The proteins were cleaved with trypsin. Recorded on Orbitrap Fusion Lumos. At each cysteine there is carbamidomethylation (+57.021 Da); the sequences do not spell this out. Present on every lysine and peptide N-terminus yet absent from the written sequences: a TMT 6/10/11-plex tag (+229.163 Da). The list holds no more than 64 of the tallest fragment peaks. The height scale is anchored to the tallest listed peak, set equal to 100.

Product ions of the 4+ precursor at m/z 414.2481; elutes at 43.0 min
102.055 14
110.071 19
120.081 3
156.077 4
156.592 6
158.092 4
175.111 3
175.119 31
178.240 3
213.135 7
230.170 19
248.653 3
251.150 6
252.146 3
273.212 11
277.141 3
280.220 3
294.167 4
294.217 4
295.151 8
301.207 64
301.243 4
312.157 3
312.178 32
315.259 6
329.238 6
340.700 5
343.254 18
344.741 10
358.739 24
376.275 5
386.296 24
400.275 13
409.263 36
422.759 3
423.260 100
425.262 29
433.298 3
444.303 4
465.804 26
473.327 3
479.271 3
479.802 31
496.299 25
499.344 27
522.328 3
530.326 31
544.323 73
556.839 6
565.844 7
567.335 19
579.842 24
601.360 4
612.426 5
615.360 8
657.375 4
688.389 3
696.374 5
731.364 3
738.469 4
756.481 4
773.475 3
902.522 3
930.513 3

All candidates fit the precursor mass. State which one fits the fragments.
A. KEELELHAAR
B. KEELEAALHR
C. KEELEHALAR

B, KEELEAALHR. The b and y ions that match come to 8 for A, 16 for B and 8 for C.

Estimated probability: 99%
Matched peaks: E immonium (102.06) | H immonium (110.07) | y2++ (156.59) | y1-NH3 (158.09) | y1 (175.12) | y3++ (213.14) | tag ion (230.17) | y4++ (248.65) | int(LH) (251.15) | y2-H2O (294.17) | b1++ (294.22) | y2-NH3 (295.15) | y2 (312.18) | b2++ (358.74) | b3++ (423.26) | y3 (425.26) | y4-NH3 (479.27) | b4++ (479.80) | y4 (496.30) | b5++ (544.32) | y5 (567.34) | b6++ (579.84) | b7++ (615.36) | y6 (696.37)